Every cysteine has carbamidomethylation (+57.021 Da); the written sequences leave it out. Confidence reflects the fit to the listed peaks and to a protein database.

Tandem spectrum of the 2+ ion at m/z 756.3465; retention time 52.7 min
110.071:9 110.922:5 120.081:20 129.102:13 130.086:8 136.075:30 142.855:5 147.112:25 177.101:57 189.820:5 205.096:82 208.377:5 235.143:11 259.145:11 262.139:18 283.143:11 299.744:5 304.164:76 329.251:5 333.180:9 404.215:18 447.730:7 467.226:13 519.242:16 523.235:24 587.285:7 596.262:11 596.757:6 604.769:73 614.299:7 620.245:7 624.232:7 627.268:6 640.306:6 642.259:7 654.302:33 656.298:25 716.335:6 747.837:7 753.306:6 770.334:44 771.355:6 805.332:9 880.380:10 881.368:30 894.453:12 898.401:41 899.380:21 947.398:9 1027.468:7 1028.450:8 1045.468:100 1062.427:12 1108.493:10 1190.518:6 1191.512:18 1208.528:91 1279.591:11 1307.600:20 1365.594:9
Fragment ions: immonium H at 110.071, immonium F at 120.081, y1-H2O at 129.102, y1-NH3 at 130.086, immonium Y at 136.075, y1 at 147.112, a2 at 177.101, b2 at 205.096, y2 at 262.139, b3 at 304.164, y3 at 333.180, y4 at 404.215, b4 at 467.226, y5 at 519.242, y9++ at 523.235, y10-NH3++ at 596.262, y10++ at 604.769, b5 at 614.299, y11++ at 654.302, y6 at 656.298, prec-NH3++ at 747.837, y7-NH3 at 753.306, y7 at 770.334, y8-H2O at 880.380, y8-NH3 at 881.368, y8 at 898.401, y9-H2O at 1027.468, y9-NH3 at 1028.450, y9 at 1045.468, b9 at 1108.493, y10-H2O at 1190.518, y10-NH3 at 1191.512, y10 at 1208.528, y11 at 1307.600, b12 at 1365.594
Proposed peptide: GFVYFQNHDAADK (confidence 0.99)
Molecular formula: C69H94N18O21; Backbone bonds with an ion: 11 of 12; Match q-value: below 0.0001; From protein: Heterogeneous nuclear ribonucleoprotein A0 (HNRNPA0, Q13151); Taxon: Homo sapiens; Specificity: one end was not made by the enzyme

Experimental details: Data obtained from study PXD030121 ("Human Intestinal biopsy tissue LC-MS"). Origin (species): Homo sapiens. The digesting enzyme was trypsin. Precursors were fragmented using HCD; instrument: Orbitrap Exploris 480.